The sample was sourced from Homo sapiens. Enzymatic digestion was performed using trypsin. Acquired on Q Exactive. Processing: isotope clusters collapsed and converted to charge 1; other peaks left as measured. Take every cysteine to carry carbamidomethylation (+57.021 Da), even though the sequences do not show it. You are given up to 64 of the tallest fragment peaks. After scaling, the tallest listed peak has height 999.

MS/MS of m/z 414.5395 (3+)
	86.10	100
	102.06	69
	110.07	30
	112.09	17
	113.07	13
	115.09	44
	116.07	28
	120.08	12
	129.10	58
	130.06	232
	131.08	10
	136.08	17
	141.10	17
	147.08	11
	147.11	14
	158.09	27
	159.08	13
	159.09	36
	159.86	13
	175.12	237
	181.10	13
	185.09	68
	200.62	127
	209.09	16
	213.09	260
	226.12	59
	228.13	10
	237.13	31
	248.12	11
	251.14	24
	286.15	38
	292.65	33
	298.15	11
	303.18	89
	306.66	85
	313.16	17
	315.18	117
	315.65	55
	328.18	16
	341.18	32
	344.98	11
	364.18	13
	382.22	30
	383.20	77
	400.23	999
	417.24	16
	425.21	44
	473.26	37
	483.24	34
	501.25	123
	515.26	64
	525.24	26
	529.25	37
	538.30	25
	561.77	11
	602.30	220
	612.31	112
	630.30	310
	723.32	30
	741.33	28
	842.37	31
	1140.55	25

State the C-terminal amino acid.
The residue is arginine (R).

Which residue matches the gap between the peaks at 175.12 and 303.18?
Observed difference: 128.06. Matching residue: glutamine (Q). Residue mass: 128.06.

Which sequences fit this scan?
TGRWEPDPQR
Estimated confidence: confident, 99%

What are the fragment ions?
175.12: y1
303.18: y2
400.23: y3
200.62: y3^2
515.26: y4
612.31: y5
306.66: y5^2
1140.55: y9
159.08: b2
315.18: b3
158.09: b3^2
501.25: b4
630.30: b5
315.65: b5^2
364.18: b6^2
842.37: b7
286.15: y2-NH3
382.22: y3-H2O
383.20: y3-NH3
561.77: y9-H2O^2
298.15: b3-NH3
525.24: b9-H2O^2
131.08: a2
602.30: a5
185.09: int. PD-CO
213.09: int. PD
226.12: int. PQ
529.25: int. GRWE
102.06: imm. E
112.09: imm. R-NH3
159.09: imm. W

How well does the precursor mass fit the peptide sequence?
Calc. m/z 414.5389, error +1.4 ppm.

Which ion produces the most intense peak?
The annotation at m/z 400.23 is y3, which stands for the last 3 residues (PQR), charge 1+.

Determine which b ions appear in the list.
b2, b3, b4, b5, b6 and b7.

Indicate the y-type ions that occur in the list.
y1, y2, y3, y4, y5 and y9.